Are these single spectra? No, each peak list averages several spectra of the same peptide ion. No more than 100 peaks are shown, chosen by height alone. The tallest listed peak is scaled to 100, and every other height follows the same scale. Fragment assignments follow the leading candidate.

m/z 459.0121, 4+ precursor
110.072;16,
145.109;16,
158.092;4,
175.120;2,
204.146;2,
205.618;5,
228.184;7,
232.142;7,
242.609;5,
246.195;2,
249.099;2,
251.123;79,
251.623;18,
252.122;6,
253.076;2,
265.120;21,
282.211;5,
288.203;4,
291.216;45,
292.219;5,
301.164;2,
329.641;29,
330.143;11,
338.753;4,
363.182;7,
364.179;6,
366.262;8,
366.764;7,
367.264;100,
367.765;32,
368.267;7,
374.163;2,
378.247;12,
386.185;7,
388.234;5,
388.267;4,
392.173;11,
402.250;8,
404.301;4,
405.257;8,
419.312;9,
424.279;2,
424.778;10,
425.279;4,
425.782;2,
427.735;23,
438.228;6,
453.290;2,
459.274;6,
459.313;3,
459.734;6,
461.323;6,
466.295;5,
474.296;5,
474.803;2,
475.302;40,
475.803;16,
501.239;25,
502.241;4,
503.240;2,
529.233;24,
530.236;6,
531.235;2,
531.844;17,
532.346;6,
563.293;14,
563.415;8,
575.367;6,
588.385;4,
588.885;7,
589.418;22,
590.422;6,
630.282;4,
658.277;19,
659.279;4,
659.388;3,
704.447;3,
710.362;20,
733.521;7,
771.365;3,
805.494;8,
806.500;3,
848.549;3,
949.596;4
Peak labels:
mz,ion
110.07,imm(H)
145.11,tag ion
204.15,a1
232.14,b1
265.12,b3++
282.21,y2++
291.22,y1
292.22,y1 isotope
329.64,b4++
330.14,b4++ isotope
338.75,y3++
364.18,a2
367.26,y4++
367.77,y4++ isotope
368.27,y4++ 2nd isotope
374.16,b2-H2O
386.19,b5++
392.17,b2
424.78,y5++
425.28,y5++ isotope
425.78,y5++ 2nd isotope
466.30,y6-H2O++
475.30,y6++
475.80,y6++ isotope
501.24,a3
502.24,a3 isotope
503.24,a3 2nd isotope
529.23,b3
530.24,b3 isotope
531.24,b3 2nd isotope
531.84,y7++
532.35,y7++ isotope
563.42,y2
588.39,y8++
630.28,a4
658.28,b4
659.28,b4 isotope
733.52,y4
771.37,b5
848.55,y5
949.60,y6
Likeliest peptide: [iTRAQ4plex]-SC[Carbamidomethyl]HELITDGLK[iTRAQ4plex]K[iTRAQ4plex] [0.99]
Modified residues: an iTRAQ 4-plex tag on the N-terminus, carbamidomethylation on C2, an iTRAQ 4-plex tag on K11 and an iTRAQ 4-plex tag on K12; Chemical formula: C71[13C]9H137N20[15N]3O23S; Intensity explained: 60%; Source protein: Large ribosomal subunit protein P2 (MAL3P3.19, O00806); Position in protein: 52-63; Species: Plasmodium falciparum; Residues the ladder does not order: none

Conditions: Sample: Plasmodium falciparum. The peptide ions were fragmented by HCD.